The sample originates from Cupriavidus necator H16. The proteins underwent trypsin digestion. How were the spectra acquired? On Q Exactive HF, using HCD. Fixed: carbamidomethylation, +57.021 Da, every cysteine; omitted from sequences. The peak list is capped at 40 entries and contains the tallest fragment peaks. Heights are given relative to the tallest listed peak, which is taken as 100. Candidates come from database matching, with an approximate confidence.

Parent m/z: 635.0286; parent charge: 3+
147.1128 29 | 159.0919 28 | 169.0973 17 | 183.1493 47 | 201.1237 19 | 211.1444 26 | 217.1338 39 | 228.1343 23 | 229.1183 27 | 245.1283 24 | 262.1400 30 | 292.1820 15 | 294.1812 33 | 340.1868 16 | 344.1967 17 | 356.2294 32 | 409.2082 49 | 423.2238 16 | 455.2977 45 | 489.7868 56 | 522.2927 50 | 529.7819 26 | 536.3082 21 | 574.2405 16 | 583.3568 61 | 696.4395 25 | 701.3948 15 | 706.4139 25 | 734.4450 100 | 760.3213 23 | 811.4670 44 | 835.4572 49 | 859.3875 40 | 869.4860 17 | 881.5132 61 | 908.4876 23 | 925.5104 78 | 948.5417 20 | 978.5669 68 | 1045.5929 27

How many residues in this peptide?
Peptide length = 16 residues.

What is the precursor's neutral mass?
Result 1902.064 Da; calc: (m/z − 1.00728) × 3.

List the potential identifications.
KQVVQLDNPFVLLFDK - 0.99

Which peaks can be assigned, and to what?
147.1128 y1, 201.1237 internal LD-CO, 217.1338 internal PF-CO, 228.1343 internal QV, 229.1183 internal LD, 245.1283 internal PF, 262.1400 y2, 292.1820 b5^2+, 344.1967 internal PFV, 356.2294 b3, 409.2082 y3, 455.2977 b4, 489.7868 y8^2+, 522.2927 y4, 583.3568 b5, 696.4395 b6, 734.4450 y6, 811.4670 b7, 881.5132 y7, 908.4876 b8-NH3, 925.5104 b8, 978.5669 y8

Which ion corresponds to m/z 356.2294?
Identity of m/z 356.2294: b3 - the first 3 residues (KQV), charge 1+.